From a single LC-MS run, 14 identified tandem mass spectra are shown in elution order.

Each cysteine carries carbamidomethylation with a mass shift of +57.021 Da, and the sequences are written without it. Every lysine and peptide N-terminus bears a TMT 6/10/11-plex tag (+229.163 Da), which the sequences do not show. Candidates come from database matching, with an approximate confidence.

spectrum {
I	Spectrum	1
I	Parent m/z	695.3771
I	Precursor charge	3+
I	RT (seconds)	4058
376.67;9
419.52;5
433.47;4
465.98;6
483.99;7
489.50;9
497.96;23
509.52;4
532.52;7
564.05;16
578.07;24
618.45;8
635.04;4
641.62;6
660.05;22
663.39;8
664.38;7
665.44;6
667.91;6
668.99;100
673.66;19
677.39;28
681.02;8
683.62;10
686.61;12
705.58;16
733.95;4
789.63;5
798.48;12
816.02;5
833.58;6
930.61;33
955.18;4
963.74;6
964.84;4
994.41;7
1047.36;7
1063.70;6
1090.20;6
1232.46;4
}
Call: RPVLGLECPQSEVSGAR [99%]
PTMs: only the fixed ones
Intensity explained: 39%
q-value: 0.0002
Order taken from the database: R1-L6, V13-R17
Peak assignments: 489.50 is y5, 618.45 is y6, 705.58 is y7, 833.58 is y8, 930.61 is y9, 465.98 is y9++, 433.47 is b6++, 497.96 is b7++, 578.07 is b8++, 733.95 is b11++, 798.48 is b12++, 686.61 is y13-H2O++, 677.39 is b4-H2O, 789.63 is b12-H2O++

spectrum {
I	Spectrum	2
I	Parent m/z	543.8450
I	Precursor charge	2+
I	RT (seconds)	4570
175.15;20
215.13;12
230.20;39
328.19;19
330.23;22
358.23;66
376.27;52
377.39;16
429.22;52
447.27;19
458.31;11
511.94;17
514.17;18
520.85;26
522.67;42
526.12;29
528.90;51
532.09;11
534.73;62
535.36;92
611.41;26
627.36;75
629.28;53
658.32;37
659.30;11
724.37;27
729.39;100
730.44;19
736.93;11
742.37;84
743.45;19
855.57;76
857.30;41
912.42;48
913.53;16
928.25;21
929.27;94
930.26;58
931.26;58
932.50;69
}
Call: QALSLLGR [99%]
PTMs: only the fixed ones
Intensity explained: 48%
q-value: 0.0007
Order taken from the database: L3-S4
Peak assignments: 175.15 is y1, 458.31 is y4, 658.32 is y6, 729.39 is y7, 358.23 is b1, 429.22 is b2, 629.28 is b4, 742.37 is b5, 855.57 is b6, 912.42 is b7, 215.13 is y2-NH3, 328.19 is y3-NH3, 724.37 is b5-H2O, 330.23 is a1, 514.17 is a3, 534.73 is precursor-H2O++, 659.30 is y6 isotope, 730.44 is y7 isotope, 743.45 is b5 isotope, 913.53 is b7 isotope

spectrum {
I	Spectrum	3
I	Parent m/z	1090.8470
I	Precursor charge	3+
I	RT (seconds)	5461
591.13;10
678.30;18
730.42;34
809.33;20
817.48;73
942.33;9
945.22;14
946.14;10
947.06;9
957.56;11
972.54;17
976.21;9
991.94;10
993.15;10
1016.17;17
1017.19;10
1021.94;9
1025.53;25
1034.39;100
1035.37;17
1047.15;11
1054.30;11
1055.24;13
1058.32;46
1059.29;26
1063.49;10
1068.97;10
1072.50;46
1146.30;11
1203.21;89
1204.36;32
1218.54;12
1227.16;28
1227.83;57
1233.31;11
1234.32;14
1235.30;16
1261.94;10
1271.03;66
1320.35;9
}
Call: QVSSVSPCEPGTSGFNSSSSSYMSSQK [90%]
PTMs: only the fixed ones
Intensity explained: 49%
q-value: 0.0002
Order taken from the database: Q1-V5, P7-E9, P10-G11, T12-S17, S25-K27
Peak assignments: 591.13 is y3, 678.30 is y4, 809.33 is y5, 972.54 is y6, 1146.30 is y8, 1233.31 is y9, 957.56 is y16++, 1034.39 is y18++, 1227.83 is y21++, 1271.03 is y22++, 730.42 is b5, 817.48 is b6, 976.21 is b17++, 1025.53 is y18-H2O++, 1320.35 is y10 or y23++

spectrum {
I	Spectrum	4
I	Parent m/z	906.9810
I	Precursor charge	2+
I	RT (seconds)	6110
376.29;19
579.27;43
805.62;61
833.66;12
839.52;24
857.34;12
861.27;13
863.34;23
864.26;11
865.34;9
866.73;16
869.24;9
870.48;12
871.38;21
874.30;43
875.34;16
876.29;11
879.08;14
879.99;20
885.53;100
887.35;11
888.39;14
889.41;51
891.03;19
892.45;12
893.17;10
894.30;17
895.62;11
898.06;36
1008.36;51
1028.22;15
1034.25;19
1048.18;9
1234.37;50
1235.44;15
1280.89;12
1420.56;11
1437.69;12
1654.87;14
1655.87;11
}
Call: YADSLNDANMLK [99%]
PTMs: only the fixed ones
Intensity explained: 37%
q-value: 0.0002
Order taken from the database: Y1-D3, S4-L5, A8-L11
Peak assignments: 376.29 is y1, 805.62 is y5, 1034.25 is y7, 1234.37 is y9, 579.27 is b3, 893.17 is b6, 1008.36 is b7, 1437.69 is b11, 1420.56 is y11 or b11-NH3, 898.06 is precursor-H2O++, 1235.44 is y9 isotope

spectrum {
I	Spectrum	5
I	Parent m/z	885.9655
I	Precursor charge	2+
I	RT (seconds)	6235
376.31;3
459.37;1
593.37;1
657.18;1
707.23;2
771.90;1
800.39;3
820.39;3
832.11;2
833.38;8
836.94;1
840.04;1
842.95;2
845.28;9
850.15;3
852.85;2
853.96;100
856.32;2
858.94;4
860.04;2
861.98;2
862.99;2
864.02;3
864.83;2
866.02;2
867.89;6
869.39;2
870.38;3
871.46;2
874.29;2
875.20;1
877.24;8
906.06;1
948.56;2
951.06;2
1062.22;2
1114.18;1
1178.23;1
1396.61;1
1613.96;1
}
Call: SFENIQNWM(ox)K [90%]
PTMs: oxidation on M9
Intensity explained: 4%
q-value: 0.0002
Order taken from the database: S1-I5, N7-M9
Peak assignments: 376.31 is y1, 820.39 is b5, 948.56 is b6

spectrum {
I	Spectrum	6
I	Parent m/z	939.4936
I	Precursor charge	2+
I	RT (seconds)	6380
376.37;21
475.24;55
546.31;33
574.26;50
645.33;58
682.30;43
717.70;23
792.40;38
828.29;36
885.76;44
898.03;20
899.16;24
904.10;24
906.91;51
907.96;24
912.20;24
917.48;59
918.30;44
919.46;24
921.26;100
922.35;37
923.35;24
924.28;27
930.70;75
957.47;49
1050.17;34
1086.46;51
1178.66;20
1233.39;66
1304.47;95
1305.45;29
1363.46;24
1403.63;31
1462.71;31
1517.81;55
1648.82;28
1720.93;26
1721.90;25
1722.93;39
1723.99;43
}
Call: MNVAFEEQNAVLQR [99%]
PTMs: only the fixed ones
Intensity explained: 61%
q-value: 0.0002
Order taken from the database: N9-A10, L12-R14
Peak assignments: 828.29 is y7, 957.47 is y8, 1086.46 is y9, 1233.39 is y10, 1304.47 is y11, 1403.63 is y12, 1517.81 is y13, 475.24 is b2, 574.26 is b3, 645.33 is b4, 792.40 is b5, 921.26 is b6, 1178.66 is b8, 1363.46 is b10, 1462.71 is b11, 682.30 is y6-H2O, 546.31 is a3, 930.70 is precursor-H2O++, 922.35 is b6 isotope, 1305.45 is y11 isotope

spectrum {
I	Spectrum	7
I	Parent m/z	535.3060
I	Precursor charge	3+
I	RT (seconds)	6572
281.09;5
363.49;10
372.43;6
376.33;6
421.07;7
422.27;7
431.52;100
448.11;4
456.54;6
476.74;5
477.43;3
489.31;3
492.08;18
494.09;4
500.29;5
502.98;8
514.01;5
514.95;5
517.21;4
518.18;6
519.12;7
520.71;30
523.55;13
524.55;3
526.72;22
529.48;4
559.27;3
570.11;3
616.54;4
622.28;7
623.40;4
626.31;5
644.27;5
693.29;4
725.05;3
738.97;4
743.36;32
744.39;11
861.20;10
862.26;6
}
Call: LLSTVPAASSCLR [99%]
PTMs: only the fixed ones
Intensity explained: 57%
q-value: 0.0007
Order taken from the database: L1-T4, P6-A7, C11-R13
Peak assignments: 448.11 is y3, 693.29 is y6, 861.20 is y8, 431.52 is y8++, 644.27 is b4, 743.36 is b5, 492.08 is b8++, 517.21 is y4-H2O, 518.18 is y4-NH3, 626.31 is b4-H2O, 526.72 is b9-H2O++ or b9-NH3++, 744.39 is b5 isotope, 862.26 is y8 isotope

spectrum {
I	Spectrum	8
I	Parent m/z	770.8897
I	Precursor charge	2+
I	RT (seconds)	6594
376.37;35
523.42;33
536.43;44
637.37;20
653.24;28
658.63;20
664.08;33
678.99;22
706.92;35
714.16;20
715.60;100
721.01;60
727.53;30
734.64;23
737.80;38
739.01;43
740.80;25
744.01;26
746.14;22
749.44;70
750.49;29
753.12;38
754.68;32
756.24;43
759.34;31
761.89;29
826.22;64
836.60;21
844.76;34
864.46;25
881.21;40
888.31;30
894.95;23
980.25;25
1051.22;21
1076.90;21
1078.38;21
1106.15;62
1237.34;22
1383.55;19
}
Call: EMFIMVQEER [90%]
PTMs: only the fixed ones
Intensity explained: 6%
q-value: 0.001
Order taken from the database: E1-F3, I4-M5, V6-R10
Peak assignments: 637.37 is b3, 881.21 is b5, 761.89 is precursor-H2O++

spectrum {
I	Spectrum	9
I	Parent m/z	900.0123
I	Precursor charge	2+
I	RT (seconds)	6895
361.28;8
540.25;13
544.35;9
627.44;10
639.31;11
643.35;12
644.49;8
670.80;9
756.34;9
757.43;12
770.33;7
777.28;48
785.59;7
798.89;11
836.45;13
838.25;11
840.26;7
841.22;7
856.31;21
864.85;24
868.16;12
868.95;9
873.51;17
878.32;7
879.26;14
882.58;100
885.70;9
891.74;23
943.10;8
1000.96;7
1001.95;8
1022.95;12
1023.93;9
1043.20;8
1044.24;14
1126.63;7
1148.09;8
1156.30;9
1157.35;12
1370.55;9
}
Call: TVNVITTACFSK [90%]
PTMs: only the fixed ones
Intensity explained: 8%
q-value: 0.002
Order taken from the database: T1-N3, T6-A8, C9-K12
Peak assignments: 770.33 is y4, 544.35 is b3, 643.35 is b4, 756.34 is b5, 840.26 is b6-NH3

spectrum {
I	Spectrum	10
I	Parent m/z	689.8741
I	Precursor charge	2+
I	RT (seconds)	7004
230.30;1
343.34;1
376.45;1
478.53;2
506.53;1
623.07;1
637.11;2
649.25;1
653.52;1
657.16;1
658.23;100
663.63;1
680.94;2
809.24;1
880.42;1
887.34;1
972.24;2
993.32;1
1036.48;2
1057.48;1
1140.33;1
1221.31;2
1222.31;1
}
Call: LYM(ox)YQLFR [90%]
PTMs: oxidation on M3
Intensity explained: 0%
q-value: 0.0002
Order taken from the database: L1-R8
Peak assignments: none

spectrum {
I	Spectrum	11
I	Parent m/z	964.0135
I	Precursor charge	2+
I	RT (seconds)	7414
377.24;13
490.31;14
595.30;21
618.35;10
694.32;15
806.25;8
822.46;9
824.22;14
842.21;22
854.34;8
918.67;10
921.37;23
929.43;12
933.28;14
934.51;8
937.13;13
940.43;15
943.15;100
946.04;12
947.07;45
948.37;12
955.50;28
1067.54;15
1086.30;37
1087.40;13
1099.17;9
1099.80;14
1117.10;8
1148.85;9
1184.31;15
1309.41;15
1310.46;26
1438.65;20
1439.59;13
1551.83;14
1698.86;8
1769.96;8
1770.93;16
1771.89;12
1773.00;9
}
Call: FLQGGGTGSTGFVSNLR [90%]
PTMs: only the fixed ones
Intensity explained: 14%
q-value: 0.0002
Order taken from the database: G4-V13, S14-R17
Peak assignments: 1309.41 is y14, 377.24 is b1, 490.31 is b2, 618.35 is b3, 1438.65 is b13, 929.43 is b8-H2O, 1439.59 is b13 isotope

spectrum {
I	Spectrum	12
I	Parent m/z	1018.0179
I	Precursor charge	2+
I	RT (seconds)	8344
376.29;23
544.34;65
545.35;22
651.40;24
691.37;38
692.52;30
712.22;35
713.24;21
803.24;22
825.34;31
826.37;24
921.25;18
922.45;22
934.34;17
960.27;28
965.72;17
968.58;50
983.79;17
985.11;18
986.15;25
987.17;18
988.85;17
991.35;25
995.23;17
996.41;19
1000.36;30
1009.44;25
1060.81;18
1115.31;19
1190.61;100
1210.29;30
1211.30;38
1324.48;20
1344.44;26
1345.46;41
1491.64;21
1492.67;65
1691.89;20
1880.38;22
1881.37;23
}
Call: DFGYICETEFPAK [99%]
PTMs: only the fixed ones
Intensity explained: 31%
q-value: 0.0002
Order taken from the database: D1-Y4, C6-E7, T8-E9, P11-A12
Peak assignments: 376.29 is y1, 544.34 is y3, 691.37 is y4, 921.25 is y6, 1210.29 is y8, 712.22 is b4, 825.34 is b5, 1344.44 is b9, 1491.64 is b10, 803.24 is y5-NH3, 545.35 is y3 isotope, 713.24 is b4 isotope

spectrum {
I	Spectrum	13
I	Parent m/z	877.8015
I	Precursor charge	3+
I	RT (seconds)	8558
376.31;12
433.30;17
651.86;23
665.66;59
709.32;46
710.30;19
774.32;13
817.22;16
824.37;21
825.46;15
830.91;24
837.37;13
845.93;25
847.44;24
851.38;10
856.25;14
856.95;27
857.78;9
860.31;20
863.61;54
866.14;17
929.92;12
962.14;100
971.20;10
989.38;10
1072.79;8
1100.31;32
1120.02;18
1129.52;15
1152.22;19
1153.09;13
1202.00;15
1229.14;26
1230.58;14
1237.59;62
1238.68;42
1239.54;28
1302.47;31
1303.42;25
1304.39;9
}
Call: VGNCNTPKPSFFDFEGK [99%]
PTMs: only the fixed ones
Intensity explained: 50%
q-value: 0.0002
Order taken from the database: G2-N5, T6-K8, P9-F11, F14-E15
Peak assignments: 376.31 is y1, 433.30 is y2, 709.32 is y4, 824.37 is y5, 971.20 is y6, 1302.47 is y9, 651.86 is y9++, 929.92 is y12++, 1152.22 is y16++, 774.32 is b5, 665.66 is b8++, 962.14 is b13++, 1100.31 is b15++, 847.44 is a6, 830.91 is b11++ or y10++, 710.30 is y4 isotope, 1303.42 is y9 isotope

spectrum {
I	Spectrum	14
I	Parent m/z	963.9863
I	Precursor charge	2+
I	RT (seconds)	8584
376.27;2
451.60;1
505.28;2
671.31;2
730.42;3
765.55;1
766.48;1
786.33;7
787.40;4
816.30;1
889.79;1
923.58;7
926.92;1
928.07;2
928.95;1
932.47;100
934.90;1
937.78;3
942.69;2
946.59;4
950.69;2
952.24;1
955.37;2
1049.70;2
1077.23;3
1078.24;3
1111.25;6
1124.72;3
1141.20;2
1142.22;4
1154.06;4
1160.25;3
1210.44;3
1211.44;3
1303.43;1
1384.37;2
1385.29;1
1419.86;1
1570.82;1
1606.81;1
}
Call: QSLLDM(ox)AQTWGEFR [90%]
PTMs: oxidation on M6
Intensity explained: 9%
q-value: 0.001
Order taken from the database: Q1-D5, M6-A7, Q8-R14
Peak assignments: 923.58 is y7, 786.33 is b5, 787.40 is b5 isotope

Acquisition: The analysed material came from Homo sapiens. Sample details: run type: fraction series; material: hiPSC-derived pancreatic endocrine cells and adult pancreatic islets (mixed in TMT pool); extract: basic pH reversed-phase peptide fraction. Protease for the digest: trypsin. Fragmentation by CID; spectra measured on Orbitrap Fusion. Expect fragment mass errors of up to 0.5 m/z.